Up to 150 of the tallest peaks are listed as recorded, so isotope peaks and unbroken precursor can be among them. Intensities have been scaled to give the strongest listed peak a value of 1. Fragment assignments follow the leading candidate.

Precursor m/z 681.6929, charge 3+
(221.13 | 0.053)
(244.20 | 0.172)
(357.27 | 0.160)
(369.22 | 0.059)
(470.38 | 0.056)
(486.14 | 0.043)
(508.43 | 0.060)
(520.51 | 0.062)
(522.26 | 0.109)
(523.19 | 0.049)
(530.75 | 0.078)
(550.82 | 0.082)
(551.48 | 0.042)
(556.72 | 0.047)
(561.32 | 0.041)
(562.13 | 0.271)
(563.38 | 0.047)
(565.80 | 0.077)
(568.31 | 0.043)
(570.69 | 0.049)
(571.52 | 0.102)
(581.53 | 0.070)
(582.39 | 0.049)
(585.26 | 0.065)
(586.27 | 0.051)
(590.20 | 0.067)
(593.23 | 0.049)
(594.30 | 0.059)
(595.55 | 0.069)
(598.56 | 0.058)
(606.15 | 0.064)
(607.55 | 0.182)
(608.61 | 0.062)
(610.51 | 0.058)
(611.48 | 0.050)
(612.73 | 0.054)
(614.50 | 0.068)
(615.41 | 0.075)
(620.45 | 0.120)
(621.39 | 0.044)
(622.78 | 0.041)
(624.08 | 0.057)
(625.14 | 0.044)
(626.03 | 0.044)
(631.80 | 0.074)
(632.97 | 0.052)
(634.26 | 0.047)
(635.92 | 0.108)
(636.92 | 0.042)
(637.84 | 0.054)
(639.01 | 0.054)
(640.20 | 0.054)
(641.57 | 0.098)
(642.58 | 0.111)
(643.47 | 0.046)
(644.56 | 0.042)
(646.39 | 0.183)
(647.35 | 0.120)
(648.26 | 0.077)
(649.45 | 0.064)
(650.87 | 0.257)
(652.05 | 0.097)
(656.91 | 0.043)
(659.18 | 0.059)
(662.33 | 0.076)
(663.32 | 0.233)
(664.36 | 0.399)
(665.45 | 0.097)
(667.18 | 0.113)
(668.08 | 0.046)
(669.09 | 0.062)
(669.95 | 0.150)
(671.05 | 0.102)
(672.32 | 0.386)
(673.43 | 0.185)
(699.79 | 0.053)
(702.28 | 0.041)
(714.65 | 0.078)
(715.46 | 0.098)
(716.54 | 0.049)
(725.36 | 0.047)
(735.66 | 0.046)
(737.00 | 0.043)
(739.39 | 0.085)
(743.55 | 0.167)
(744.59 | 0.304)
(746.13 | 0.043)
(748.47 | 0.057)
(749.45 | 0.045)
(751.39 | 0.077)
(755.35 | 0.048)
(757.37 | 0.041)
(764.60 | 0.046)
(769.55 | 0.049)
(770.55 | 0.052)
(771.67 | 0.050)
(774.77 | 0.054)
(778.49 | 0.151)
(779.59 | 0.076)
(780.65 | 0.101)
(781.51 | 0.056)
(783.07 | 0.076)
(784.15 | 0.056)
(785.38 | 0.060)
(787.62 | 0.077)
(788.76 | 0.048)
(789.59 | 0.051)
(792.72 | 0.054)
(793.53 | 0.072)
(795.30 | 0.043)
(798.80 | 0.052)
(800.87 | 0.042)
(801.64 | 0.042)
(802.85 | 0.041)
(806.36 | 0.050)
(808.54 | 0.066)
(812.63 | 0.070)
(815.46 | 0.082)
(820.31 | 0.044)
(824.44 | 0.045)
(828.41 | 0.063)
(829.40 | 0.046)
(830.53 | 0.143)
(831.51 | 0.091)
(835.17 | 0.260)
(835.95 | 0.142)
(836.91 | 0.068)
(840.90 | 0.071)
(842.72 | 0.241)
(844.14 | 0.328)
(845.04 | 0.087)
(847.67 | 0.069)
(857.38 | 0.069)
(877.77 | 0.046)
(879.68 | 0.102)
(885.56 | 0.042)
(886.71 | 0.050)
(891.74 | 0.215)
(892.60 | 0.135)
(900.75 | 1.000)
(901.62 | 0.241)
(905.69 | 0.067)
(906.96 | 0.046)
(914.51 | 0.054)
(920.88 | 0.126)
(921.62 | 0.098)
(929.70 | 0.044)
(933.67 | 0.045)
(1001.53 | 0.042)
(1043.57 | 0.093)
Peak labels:
244.20: y2 +PK
357.27: y3 +L
470.38: y4 +L
571.52: y5 +T
672.32: y6 +T
743.55: y7 +A
830.53: y8 +S
815.46: b7
914.51: b8 +V
1043.57: b9 +E
522.26: b9^2+
550.82: b10^2+ +G
607.55: b11^2+ +L
650.87: b12^2+ +S
844.14: b16^2+
778.49: b15-H2O^2+
835.17: b16-H2O^2+
900.75: y17^2+ or b17^2+
673.43: y6 isotope
831.51: y8 isotope
Sequence: DQQKDAEVEGLSATTLLPK
How sure: firm, 99%
Other possibilities: none close
Modifications: none
Calculated monoisotopic mass: 2042.0532 Da
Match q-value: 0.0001

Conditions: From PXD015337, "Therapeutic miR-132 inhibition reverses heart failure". The sample originates from Rattus norvegicus. The sample was digested using trypsin. Instrument: Orbitrap Fusion Lumos. Fragment masses are of low resolution, good to about 0.5 m/z.